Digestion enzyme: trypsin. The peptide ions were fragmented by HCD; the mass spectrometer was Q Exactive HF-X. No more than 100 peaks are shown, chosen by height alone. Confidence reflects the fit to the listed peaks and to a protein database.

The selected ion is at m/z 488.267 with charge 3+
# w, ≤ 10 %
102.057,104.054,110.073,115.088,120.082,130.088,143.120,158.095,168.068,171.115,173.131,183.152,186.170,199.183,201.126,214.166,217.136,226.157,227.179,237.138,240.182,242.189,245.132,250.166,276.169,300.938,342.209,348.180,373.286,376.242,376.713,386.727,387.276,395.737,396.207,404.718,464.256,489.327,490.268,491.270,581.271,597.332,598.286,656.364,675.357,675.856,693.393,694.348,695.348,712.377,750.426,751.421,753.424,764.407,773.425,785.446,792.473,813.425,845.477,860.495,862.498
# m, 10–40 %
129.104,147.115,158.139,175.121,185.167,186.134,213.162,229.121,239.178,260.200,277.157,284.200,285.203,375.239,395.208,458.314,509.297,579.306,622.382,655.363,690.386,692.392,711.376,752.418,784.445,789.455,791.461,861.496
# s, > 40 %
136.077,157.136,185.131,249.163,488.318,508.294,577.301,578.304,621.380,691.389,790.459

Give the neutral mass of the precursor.
Result 1461.779 Da; calc: (m/z − 1.00728) × 3.

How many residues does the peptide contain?
12 residues.

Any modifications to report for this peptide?
No, nothing to report.

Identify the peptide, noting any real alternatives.
LPKEENPFLGYR
ID confidence: 99%
Alternatives: none in contention

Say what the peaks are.
immonium E 102.06
immonium F 120.08
immonium Y 136.08
y1-NH3 158.10
y1 175.12
a2 183.15
y6++ 376.71
y3 395.21
b7-NH3++ 396.21
b7++ 404.72
y4-NH3 491.27
y4 508.29
y4 13C 509.30
b5 597.33
y5 655.36
y5 13C 656.36
y11++ 675.36
y11++ 13C 675.86
b6-NH3 694.35
b6-NH3 13C 695.35
b6 711.38
b6 13C 712.38
y6 752.42
y6 13C 753.42
Probable co-eluting peptide: LAVLSDVTR (2+), giving b2 185.13, y2 276.17, b3 284.20, y3 375.24, y4 490.27, y5 577.30, y6 690.39, y7 789.46, y8 860.50